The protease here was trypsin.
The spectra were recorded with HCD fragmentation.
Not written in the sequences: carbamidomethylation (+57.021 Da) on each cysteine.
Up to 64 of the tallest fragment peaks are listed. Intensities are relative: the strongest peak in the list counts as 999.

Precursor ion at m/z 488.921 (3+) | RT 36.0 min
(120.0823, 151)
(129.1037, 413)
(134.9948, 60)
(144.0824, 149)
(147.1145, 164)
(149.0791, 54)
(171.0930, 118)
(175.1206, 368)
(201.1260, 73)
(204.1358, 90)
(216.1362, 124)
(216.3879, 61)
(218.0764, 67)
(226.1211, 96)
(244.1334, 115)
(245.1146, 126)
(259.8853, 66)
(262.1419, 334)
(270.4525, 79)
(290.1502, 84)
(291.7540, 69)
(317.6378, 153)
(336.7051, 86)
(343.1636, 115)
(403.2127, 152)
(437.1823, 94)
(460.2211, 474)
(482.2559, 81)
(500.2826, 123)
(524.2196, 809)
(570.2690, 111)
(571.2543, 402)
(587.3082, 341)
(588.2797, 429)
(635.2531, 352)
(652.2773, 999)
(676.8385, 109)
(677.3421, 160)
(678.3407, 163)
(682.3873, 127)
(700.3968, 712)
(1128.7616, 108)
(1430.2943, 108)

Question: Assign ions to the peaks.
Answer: 175.12 y1 | 290.15 y2 | 437.18 y3 | 524.22 y4 | 652.28 y5 | 201.13 b2 | 587.31 b5 | 700.40 b6 | 460.22 y4-CH4SO | 588.28 y5-CH4SO | 635.25 y5-NH3 | 317.64 y5-H2O^2 | 682.39 b6-H2O | 216.14 SK internal

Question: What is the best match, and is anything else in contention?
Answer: {"LSKEELIQSM[+15.9949]DR": "99%"}

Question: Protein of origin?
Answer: Nuclear receptor corepressor 1 (NCOR1, O75376), residues 176 to 187.

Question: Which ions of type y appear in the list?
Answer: y1, y2, y3, y4 and y5.